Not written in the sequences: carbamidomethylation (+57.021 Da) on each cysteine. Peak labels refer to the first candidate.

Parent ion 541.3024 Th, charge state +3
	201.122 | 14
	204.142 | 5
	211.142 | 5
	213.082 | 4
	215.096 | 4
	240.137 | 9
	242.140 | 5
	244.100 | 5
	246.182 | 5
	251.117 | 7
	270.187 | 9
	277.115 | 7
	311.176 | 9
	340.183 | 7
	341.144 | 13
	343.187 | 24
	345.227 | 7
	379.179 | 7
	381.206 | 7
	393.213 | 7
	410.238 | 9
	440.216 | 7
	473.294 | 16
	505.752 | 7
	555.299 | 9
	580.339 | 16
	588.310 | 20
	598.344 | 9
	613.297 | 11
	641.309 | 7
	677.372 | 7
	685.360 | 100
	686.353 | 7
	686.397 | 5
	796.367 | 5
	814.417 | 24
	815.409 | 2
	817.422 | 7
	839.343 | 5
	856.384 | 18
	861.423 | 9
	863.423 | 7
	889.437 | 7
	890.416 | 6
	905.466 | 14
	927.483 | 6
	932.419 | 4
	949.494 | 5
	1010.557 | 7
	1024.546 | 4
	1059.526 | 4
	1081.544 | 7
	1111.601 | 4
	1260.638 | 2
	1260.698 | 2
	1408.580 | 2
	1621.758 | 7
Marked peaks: y3 +LGR (345.227), y5 +DQ (588.310), y6 +P (685.360), y6 2+ (343.187), y7 +E (814.417), y8 +I (927.483), y9 +P (1024.546), y10 +G (1081.544), b6 (598.344), b3-H2O (311.176), b4-H2O (410.238), b6-H2O (580.339), b12-NH3 (1260.638), internal-TV (201.122), internal-PI (211.142), internal-PDQ (341.144)
Best match: VQTVLGPIEPDQLGR (99%)
Calculated mass: 1620.8835 Da
Bonds covered: 7 of 14
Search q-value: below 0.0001

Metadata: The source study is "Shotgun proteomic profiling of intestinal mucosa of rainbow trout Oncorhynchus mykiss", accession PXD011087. Sample species: Oncorhynchus mykiss. Sample conditions: material: posterior intestinal mucosa; treatment: Yersinia ruckeri biotype 2 (A7959-11) bath exposure; time: 3 days post exposure; extract: FASP tryptic digest. The protease here was trypsin. MS used: TripleTOF 5600.